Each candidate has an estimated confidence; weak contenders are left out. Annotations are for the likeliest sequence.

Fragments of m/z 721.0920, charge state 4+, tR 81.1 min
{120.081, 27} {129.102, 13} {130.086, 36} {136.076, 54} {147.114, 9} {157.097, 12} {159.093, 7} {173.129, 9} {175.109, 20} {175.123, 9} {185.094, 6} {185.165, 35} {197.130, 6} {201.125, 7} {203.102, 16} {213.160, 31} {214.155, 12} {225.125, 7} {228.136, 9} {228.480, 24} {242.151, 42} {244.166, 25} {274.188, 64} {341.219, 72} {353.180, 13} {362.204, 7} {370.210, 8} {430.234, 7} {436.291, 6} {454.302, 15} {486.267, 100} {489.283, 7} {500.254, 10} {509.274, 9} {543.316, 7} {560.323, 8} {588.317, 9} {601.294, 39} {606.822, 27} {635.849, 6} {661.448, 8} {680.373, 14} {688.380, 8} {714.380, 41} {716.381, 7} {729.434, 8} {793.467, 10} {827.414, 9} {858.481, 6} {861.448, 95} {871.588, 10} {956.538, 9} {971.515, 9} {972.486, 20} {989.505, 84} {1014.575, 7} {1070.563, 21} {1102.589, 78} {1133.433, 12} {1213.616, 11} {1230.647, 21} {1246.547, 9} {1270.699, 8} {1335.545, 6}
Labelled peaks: 147.114 = y1 +K | 244.166 = y2 +P | 430.234 = y4 +GE | 543.316 = y5 +L | 680.373 = y6 +H | 793.467 = y7 +L | 956.538 = y8 +Y | 1070.563 = y9 +N | 1270.699 = y11 +SI | 635.849 = y11^2 | 203.102 = b2 +TT | 1335.545 = b11 | 129.102 = y1-H2O | 130.086 = y1-NH3 | 185.094 = b2-H2O | 1246.547 = b21-NH3^2 | 175.109 = a2 | 120.081 = immonium F | 136.076 = immonium Y | 159.093 = immonium W
Call: TTFAWHTEDMDLYSINYLHLGEPK, 0.90
PTMs: none | Formula: C132H189N31O40S | Matched intensity: 23% | Bonds covered: 11 of 23 | Organism: Homo sapiens | Neutral mass: 2880.339 Da | Residues the ladder does not order: F3-D11, L12-Y13, S14-I15, G21-E22

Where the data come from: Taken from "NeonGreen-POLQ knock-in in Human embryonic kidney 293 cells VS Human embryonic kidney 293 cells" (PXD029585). The material is from Homo sapiens. Digestion of the proteins employed trypsin. Precursors were fragmented using HCD; instrument: Orbitrap Exploris 480.